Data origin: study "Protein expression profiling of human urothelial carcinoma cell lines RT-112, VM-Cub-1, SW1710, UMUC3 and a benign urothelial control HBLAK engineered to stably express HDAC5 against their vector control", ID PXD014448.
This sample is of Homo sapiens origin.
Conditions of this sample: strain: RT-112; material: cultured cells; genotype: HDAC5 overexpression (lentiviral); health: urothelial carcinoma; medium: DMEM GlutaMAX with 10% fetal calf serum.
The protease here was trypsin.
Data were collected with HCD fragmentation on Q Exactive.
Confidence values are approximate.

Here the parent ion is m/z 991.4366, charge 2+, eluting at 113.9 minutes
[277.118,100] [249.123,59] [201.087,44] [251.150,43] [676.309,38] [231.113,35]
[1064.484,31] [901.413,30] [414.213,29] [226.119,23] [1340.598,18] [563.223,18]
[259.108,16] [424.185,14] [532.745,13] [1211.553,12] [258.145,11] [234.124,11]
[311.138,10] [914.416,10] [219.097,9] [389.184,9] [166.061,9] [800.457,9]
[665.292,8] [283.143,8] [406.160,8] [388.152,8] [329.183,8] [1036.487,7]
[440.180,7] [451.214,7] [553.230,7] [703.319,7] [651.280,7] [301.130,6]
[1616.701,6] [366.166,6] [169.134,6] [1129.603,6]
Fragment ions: 219.097 (y2) | 366.166 (y3) | 251.150 (b2) | 414.213 (b3) | 676.309 (b5) | 901.413 (b7) | 451.214 (b7++) | 1064.484 (b8) | 532.745 (b8++) | 1211.553 (b9) | 1340.598 (b10) | 1616.701 (b12) | 201.087 (y2-H2O) | 1036.487 (a8) | 226.119 (internal-PQ) | 249.123 (internal-FE-CO) | 259.108 (internal-FE-H2O) | 277.118 (internal-FE) | 283.143 (internal-YF-CO) | 301.130 (internal-HY) | 311.138 (internal-YF) | 388.152 (internal-EFE-H2O) | 389.184 (internal-PQY) | 406.160 (internal-EFE) | 424.185 (internal-FEF) | 440.180 (internal-YFE) | 553.230 (internal-FEFE) | 563.223 (internal-HYFD) | 665.292 (internal-PQYFE)
Likeliest peptide: IHYFDPQYFEFEFEA
Match confidence: confident
Molecular formula: C98H120N18O27
Error: +0.8 ppm
Share of listed intensity explained: 83%
Protein match: Eukaryotic translation initiation factor 3 subunit I (EIF3I, Q13347)
Protein's organism: Homo sapiens